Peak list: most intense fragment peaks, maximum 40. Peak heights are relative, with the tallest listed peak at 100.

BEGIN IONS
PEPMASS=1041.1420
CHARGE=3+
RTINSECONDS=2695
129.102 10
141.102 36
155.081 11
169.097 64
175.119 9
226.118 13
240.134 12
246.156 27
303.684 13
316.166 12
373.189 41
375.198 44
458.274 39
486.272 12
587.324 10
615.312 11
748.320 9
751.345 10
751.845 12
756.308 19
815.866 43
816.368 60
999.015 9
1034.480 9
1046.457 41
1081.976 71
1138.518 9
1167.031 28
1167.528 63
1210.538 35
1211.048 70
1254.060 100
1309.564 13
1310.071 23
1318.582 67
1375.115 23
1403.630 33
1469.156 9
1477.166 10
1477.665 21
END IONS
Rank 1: PAFGLESSGIAGTTSDEPERIEESGNDEAR
Conf.: 99%
Not ruled out: none close
Modified residues: none
Elemental formula: C128H201N37O54
Protein: SWI/SNF complex subunit SMARCC2 (SMARCC2, Q8TAQ2)
Location: 731-760
Protein's organism: Homo sapiens
Neutral mass: 3120.404 Da
Residues the ladder does not order: P1-A2, G12-D16, P18-E23, S24-D27
Peak assignments:
a2 141.102
b2 169.097
y1 175.119
y2 246.156
b3 316.166
b4 373.189
y3 375.198
a5 458.274
b5 486.272
b6 615.312
y7 748.320
y13++ 751.345
y13++ 13C 751.845
y14++ 815.866
y14++ 13C 816.368
y19++ 1046.457
y20++ 1081.976
y21++ 1138.518
y22++ 1167.031
y22++ 13C 1167.528
y23++ 1210.538
y23++ 13C 1211.048
y24++ 1254.060
y25-H2O++ 1309.564
y25-NH3++ 1310.071
y25++ 1318.582
y26++ 1375.115
y27++ 1403.630
y28++ 1477.166
y28++ 13C 1477.665

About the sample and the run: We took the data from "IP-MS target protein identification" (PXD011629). Conditions of this sample: material: SDS-PAGE gel band of immunoprecipitate; treatment: immunoprecipitation with monoclonal antibody; extract: antibody pull-down, in-gel digest. Proteins were subjected to digestion with trypsin. Fragmentation by HCD.